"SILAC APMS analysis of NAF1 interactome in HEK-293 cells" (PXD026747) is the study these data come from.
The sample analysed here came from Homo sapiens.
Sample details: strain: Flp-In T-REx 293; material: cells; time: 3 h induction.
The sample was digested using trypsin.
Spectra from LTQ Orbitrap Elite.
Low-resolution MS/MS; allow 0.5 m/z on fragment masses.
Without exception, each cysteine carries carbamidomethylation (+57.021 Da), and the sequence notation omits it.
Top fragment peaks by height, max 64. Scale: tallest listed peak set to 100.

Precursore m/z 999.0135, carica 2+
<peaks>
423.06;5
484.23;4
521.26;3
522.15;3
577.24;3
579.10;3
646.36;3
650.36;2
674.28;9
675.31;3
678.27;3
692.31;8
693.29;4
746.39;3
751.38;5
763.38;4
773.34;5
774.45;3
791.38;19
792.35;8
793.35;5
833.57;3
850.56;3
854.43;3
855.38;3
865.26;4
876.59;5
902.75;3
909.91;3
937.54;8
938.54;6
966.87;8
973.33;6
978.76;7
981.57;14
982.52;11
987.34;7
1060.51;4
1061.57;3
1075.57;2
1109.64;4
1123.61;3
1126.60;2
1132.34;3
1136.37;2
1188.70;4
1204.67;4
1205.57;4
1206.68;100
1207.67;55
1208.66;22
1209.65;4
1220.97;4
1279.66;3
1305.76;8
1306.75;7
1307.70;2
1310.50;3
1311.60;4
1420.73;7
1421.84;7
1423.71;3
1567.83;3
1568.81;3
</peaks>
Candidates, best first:
1) LGVCFDVPTASVTEIQEK(+4.03) - 0.99
Modifications: a SILAC label on K18
Elemental formula: C87H137[2H]4N21O30S
Monoisotopic mass: 1996.0125 Da
Intensity explained: 61%
Bonds covered: 10 of 17
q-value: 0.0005
Protein match: Nucleolar RNA helicase 2 (DDX21, Q9NR30)
Taxon: Homo sapiens
Observed mass: 1996.012 Da
Stretches of unproven order: L1-C4, T9-A10, I15-K18
Assigned peaks:
1206.68 y11
1207.67 y11 iso1
791.38 b7
674.28 b6-H2O
792.35 b7 iso1
937.54 y8
692.31 b6
1305.76 y12
1420.73 y13
1421.84 y13 iso1
1306.75 y12 iso1
751.38 y6
773.34 b7-H2O
763.38 a7
1109.64 y10
1188.70 y11-H2O
693.29 b6 iso1
1060.51 b10
1567.83 y14
1568.81 y14 iso1
577.24 b5
521.26 y4
1061.57 b10 iso1
850.56 y7
650.36 y5